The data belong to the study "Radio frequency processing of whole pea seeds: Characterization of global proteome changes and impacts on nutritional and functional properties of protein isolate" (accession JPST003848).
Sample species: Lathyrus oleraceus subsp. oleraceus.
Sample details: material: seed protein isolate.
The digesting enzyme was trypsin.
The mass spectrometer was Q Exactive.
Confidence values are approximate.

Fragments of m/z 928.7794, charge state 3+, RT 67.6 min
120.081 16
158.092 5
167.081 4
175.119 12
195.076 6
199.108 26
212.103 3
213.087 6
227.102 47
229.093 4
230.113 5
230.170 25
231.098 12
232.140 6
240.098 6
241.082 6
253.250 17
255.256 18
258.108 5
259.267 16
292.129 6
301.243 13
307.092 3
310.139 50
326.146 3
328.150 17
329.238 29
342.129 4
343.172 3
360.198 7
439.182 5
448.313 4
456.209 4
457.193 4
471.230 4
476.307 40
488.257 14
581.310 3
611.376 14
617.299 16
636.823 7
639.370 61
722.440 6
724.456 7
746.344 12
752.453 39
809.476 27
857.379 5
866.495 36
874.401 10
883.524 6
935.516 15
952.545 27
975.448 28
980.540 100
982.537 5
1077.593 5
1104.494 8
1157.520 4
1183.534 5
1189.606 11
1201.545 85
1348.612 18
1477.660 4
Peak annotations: 120.081 = imm F, 158.092 = y1-NH3, 175.119 = y1, 199.108 = PE-CO internal, 212.103 = NP internal, 213.087 = ET-H2O internal, 227.102 = PE internal, 229.093 = GGN internal, 230.113 = TQ internal, 230.170 = intact tag, 231.098 = ET internal, 232.140 = y2, 240.098 = QE-H2O internal, 258.108 = QE internal, 301.243 = a1, 310.139 = PET-H2O internal, 326.146 = GGNP internal, 328.150 = PET internal, 329.238 = b1, 343.172 = y3-NH3, 360.198 = y3, 448.313 = a2, 456.209 = PETQ internal, 457.193 = PETE internal, 471.230 = y4-NH3, 476.307 = b2, 488.257 = y4, 611.376 = a3, 617.299 = y5, 639.370 = b3, 724.456 = a4, 746.344 = y6, 752.453 = b4, 809.476 = b5, 857.379 = y7-NH3, 866.495 = b6, 874.401 = y7, 952.545 = a7, 975.448 = y8, 980.540 = b7, 1077.593 = b8, 1104.494 = y9, 1183.534 = y10-H2O, 1189.606 = b9-NH3, 1201.545 = y10, 1348.612 = y11, 1477.660 = y12
Peptide candidates:
1. [TMT6plex]-VFYLGGNPETEFPETQEEQQGR (99%)
PTMs: a TMT 6/10/11-plex tag on the N-terminus | Precursor mass error: -2.8 ppm | Explained intensity: 87% | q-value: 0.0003 | Measured neutral mass: 2783.316 Da | Residues the ladder does not order: E9-T10